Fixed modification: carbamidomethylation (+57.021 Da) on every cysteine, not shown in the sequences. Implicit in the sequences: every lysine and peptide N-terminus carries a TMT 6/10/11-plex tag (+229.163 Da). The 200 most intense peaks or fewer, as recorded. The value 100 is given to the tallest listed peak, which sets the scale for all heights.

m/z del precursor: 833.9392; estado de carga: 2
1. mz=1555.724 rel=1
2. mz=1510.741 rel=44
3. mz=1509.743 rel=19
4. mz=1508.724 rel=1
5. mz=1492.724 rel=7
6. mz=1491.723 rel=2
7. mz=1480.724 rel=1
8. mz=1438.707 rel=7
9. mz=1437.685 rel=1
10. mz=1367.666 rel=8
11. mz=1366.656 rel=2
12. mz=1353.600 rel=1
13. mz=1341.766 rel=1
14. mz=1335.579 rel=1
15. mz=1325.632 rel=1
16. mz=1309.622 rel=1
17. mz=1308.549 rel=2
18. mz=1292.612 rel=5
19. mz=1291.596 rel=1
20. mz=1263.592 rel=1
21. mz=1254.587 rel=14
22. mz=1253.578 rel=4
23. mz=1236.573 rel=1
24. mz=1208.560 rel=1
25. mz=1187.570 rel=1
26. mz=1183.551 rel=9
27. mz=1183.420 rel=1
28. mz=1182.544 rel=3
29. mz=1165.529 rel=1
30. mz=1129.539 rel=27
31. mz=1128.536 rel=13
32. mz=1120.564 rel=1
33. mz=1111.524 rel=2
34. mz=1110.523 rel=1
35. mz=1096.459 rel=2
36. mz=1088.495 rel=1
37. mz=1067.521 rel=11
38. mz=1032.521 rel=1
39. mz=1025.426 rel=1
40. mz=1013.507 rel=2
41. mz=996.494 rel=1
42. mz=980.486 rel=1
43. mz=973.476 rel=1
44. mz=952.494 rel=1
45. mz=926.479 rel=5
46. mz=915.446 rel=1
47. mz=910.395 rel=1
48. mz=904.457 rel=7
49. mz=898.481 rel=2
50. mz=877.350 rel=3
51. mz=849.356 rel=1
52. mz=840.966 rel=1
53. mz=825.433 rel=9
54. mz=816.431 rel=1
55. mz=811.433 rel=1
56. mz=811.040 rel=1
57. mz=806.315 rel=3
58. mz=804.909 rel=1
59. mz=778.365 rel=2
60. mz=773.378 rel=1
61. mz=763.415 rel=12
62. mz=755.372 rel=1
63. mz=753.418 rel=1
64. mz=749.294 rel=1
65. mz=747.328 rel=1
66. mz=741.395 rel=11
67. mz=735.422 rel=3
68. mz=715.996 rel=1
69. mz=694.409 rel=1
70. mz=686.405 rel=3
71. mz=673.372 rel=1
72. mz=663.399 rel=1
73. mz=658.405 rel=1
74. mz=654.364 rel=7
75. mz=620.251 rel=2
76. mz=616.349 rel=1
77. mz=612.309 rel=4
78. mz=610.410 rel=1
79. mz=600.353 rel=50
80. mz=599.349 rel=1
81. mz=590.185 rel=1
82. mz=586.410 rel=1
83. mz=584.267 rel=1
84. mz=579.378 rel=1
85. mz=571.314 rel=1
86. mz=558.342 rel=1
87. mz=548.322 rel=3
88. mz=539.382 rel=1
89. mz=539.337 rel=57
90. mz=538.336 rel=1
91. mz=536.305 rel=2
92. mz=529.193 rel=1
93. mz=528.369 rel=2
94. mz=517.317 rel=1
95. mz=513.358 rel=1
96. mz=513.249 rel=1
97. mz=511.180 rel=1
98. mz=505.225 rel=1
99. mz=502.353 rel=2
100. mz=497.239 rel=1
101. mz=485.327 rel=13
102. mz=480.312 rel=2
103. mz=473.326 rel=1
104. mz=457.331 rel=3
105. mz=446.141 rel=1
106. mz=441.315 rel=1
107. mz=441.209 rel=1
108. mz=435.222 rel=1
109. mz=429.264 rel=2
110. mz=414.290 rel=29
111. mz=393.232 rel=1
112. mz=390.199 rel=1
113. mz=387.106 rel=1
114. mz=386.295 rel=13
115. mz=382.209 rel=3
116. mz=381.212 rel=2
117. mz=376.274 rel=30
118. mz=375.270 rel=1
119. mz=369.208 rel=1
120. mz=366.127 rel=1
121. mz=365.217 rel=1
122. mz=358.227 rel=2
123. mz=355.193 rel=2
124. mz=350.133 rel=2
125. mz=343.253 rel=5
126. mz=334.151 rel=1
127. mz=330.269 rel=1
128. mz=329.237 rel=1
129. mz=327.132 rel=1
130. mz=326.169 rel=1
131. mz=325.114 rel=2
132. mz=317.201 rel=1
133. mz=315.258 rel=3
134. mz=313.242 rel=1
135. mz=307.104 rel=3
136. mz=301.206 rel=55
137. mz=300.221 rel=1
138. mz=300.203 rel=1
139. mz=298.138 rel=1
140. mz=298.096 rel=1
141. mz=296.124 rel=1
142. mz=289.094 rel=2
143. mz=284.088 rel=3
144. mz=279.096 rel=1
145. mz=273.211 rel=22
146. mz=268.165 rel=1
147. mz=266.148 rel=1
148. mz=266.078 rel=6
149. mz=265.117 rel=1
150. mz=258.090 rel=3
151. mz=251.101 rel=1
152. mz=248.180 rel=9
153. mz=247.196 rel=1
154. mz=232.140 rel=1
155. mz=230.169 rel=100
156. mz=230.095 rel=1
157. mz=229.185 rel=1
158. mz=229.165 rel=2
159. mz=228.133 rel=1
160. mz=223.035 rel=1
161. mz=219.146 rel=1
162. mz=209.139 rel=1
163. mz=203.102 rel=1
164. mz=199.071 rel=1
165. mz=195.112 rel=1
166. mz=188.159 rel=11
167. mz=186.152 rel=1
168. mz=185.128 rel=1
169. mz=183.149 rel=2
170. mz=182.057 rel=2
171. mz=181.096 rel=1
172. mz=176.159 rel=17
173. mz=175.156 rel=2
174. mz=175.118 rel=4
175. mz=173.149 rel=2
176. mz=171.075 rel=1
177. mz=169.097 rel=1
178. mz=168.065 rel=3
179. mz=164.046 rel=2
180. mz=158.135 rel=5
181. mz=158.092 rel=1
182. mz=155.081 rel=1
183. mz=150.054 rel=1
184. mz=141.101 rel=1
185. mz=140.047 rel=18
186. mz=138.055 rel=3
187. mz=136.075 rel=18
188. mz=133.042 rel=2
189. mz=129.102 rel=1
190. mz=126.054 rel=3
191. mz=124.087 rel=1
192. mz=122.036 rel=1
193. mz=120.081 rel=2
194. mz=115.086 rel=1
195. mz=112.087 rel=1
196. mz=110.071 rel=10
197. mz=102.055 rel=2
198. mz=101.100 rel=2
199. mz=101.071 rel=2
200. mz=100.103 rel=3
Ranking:
- AIADYYSDYK, 99%
Formula: C72[13C]8H117N13[15N]2O23 | Calculated monoisotopic mass: 1665.8656 Da | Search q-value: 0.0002 | Species: Nematostella vectensis | Observed mass: 1665.864 Da
Annotated peaks: 376.274 = y1 +K | 539.337 = y2 +Y | 654.364 = y3 +D | 741.395 = y4 +S | 904.457 = y5 +Y | 1067.521 = y6 +Y | 1182.544 = y7 +D | 1253.578 = y8 +A | 1366.656 = y9 +I | 301.206 = b1 +A | 414.290 = b2 +I | 485.327 = b3 +A | 600.353 = b4 +D | 763.415 = b5 +Y | 926.479 = b6 +Y | 1013.507 = b7 +S | 1128.536 = b8 +D | 1291.596 = b9 +Y | 1165.529 = y7-NH3 | 1110.523 = b8-H2O | 273.211 = a1 | 386.295 = a2 | 457.331 = a3 | 735.422 = a5 | 898.481 = a6 | 185.128 = int IA | 251.101 = int YS | 279.096 = int DY | 327.132 = int YY | 350.133 = int ADY | 366.127 = int YSD | 529.193 = int DYYS | 136.075 = imm(Y) | 230.169 = tag ion

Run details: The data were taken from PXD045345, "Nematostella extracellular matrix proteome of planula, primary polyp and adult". Biological source: Nematostella vectensis. Peptides were produced with trypsin as the protease. Acquisition instrument: Q Exactive.